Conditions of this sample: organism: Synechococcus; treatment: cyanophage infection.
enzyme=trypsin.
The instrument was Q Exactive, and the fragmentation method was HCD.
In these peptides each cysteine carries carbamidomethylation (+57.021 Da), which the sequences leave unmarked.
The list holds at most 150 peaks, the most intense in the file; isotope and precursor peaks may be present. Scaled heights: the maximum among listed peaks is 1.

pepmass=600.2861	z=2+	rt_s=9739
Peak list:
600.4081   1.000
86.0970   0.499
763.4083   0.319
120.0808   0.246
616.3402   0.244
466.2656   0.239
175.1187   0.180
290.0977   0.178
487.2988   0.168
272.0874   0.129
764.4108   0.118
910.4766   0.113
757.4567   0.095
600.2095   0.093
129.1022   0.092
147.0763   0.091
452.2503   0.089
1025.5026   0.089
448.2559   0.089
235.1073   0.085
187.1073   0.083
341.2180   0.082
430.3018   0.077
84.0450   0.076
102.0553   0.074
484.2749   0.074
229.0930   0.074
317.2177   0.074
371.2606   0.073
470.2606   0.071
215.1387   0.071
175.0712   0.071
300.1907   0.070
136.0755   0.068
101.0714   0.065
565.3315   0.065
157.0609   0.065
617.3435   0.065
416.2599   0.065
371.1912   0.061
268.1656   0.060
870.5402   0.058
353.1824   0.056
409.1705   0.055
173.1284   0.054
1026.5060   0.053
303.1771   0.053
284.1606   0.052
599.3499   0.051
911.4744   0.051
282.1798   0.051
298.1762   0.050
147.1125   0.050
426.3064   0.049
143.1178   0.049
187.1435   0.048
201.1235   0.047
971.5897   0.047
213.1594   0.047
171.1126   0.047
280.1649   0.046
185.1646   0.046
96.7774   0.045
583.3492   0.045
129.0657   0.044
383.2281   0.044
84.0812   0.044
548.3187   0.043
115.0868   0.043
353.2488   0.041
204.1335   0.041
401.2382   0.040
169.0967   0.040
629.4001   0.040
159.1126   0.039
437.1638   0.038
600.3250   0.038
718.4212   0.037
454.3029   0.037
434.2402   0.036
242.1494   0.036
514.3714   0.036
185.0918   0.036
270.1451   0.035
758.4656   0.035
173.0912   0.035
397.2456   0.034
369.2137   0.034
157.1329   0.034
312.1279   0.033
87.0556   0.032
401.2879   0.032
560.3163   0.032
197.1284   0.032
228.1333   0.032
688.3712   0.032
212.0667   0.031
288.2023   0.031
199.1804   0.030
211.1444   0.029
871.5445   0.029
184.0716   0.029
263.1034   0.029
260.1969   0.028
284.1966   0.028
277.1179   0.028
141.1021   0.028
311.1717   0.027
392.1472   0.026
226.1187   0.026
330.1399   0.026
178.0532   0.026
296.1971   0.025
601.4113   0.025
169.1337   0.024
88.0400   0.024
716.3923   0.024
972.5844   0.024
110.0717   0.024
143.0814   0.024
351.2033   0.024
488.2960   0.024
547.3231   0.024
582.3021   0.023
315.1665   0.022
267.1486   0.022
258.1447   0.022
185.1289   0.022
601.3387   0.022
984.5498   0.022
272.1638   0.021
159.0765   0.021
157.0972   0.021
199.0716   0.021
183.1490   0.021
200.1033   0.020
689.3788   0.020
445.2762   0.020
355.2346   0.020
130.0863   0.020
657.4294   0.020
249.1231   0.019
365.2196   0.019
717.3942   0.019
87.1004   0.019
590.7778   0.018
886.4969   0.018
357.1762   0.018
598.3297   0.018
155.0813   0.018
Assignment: SSDFFEALQR
Probability: 99%
Lower-ranked matches: n/a
Mods: none | Mass error: -3.5 ppm | Explained intensity: 34% | Peptide ends: one end was not made by the enzyme | Order not fixed by the main ion series: none
Explained peaks: 175.1187 (y1 +R), 303.1771 (y2 +Q), 416.2599 (y3 +L), 487.2988 (y4 +A), 616.3402 (y5 +E), 763.4083 (y6 +F), 910.4766 (y7 +F), 1025.5026 (y8 +D), 175.0712 (b2 +SS), 290.0977 (b3 +D), 437.1638 (b4 +F), 598.3297 (y5-18), 157.0609 (b2-18), 272.0874 (b3-18), 147.0763 (a2), 409.1705 (a4), 84.0450 (imm. E-18), 86.0970 (imm. L/I), 88.0400 (imm. D), 101.0714 (imm. Q), 102.0553 (imm. E), 120.0808 (imm. F), 87.1004 (imm. L/I iso1), 617.3435 (y5 iso1), 764.4108 (y6 iso1), 911.4744 (y7 iso1), 1026.5060 (y8 iso1)